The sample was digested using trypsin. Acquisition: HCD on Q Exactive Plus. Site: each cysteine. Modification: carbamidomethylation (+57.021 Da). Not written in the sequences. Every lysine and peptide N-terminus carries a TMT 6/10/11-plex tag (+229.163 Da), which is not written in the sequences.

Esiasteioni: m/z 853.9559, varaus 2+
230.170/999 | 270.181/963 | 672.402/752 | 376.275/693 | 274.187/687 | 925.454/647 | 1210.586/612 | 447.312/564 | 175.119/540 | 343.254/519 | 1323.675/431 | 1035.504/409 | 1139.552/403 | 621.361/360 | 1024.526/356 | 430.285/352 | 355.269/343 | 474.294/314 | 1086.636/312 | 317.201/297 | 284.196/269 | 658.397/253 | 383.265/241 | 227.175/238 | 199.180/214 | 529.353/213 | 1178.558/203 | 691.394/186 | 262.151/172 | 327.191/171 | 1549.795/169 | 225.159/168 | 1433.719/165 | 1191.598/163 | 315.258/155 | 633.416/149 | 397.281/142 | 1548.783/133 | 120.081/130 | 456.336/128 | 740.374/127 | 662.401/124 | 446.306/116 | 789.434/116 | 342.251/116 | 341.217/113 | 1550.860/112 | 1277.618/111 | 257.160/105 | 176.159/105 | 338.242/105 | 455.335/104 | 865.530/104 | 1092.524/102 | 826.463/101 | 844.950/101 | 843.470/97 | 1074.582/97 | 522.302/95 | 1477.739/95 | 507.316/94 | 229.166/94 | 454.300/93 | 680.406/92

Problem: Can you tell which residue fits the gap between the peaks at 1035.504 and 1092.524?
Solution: gap=57.020; residue=glycine (G); residue mass=57.021

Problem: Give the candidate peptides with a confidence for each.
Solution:
* SLVEMMDGVIEVR [99%]

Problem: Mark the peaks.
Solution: 230.170 = cleaved tag, 270.181 = int GVI, 672.402 = y6, 274.187 = y2, 175.119 = y1, 1035.504 = b7, 430.285 = b2, 317.201 = b1, 658.397 = b4, 529.353 = b3, 1178.558 = y10, 1433.719 = b11, 1191.598 = b9, 789.434 = b5, 1277.618 = y11, 257.160 = y2-17, 1092.524 = b8, 844.950 = precursor-18(2+)